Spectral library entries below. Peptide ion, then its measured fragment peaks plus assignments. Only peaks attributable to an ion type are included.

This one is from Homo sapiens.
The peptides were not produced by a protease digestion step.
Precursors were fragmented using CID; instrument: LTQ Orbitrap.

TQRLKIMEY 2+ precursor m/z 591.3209
952.528: 13 "y7"
871.518: 100 "b7"
796.427: 13 "y6"
740.478: 96 "b6"
722.467: 41 "b6-H2O"
712.483: 9 "a6"
627.394: 76 "b5"
582.317: 29 "prec-H2O^2"
500.784: 94 "b8^2"
499.298: 22 "b4"
491.778: 18 "b8-H2O^2"
442.164: 23 "y3"
436.261: 19 "b7^2"
386.215: 24 "b3"
361.737: 13 "b6-H2O^2"
311.123: 10 "y2"
293.113: 54 "y2-H2O"
261.090: 36 "int. ME"
233.095: 10 "int. ME-CO"
Confidence in the match: 0.99

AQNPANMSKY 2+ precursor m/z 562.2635
942.445: 16 "b9"
924.424: 100 "y8"
814.351: 16 "b8"
810.381: 80 "y7"
797.327: 12 "b8-NH3"
727.318: 12 "b7"
710.294: 12 "b7-NH3"
642.289: 14 "y5"
596.279: 9 "b6"
553.751: 18 "prec-NH3^2"
528.249: 12 "y4"
482.234: 8 "b5"
465.208: 7 "b5-NH3"
397.207: 14 "y3"
314.146: 17 "b3"
310.176: 8 "y2"
200.103: 21 "b2"
183.076: 14 "b2-NH3"
Confidence in the match: 0.99

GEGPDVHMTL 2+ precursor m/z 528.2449
924.385: 15 "b9"
869.419: 58 "y8"
823.339: 7 "b8"
812.398: 14 "y7"
794.391: 7 "y7-H2O"
692.299: 8 "b7"
600.317: 9 "y5"
555.242: 8 "b6"
519.239: 90 "prec-H2O^2"
501.249: 27 "y4"
462.696: 23 "b9^2"
453.691: 9 "b9-H2O^2"
435.213: 100 "y8^2"
406.701: 11 "y7^2"
187.071: 8 "b2"
Confidence in the match: 0.99

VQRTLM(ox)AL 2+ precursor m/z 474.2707
816.439: 21 "b7"
745.403: 100 "b6"
720.408: 69 "y6"
598.367: 38 "b5"
564.306: 15 "y5"
465.264: 31 "prec-H2O^2"
442.271: 47 "prec-CH4SO^2"
408.723: 94 "b7^2"
399.718: 43 "b7-H2O^2"
384.235: 29 "b3"
373.205: 26 "b6^2"
350.174: 26 "y3"
228.134: 18 "b2"
203.139: 34 "y2"
Confidence in the match: 0.99

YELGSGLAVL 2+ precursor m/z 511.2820
890.463: 100 "b9"
872.451: 8 "b9-H2O"
791.393: 30 "b8"
720.356: 30 "b7"
616.366: 13 "y7"
550.252: 18 "b5"
472.312: 15 "y5"
406.197: 10 "b3"
302.207: 19 "y3"
231.170: 10 "y2"
Confidence in the match: 0.99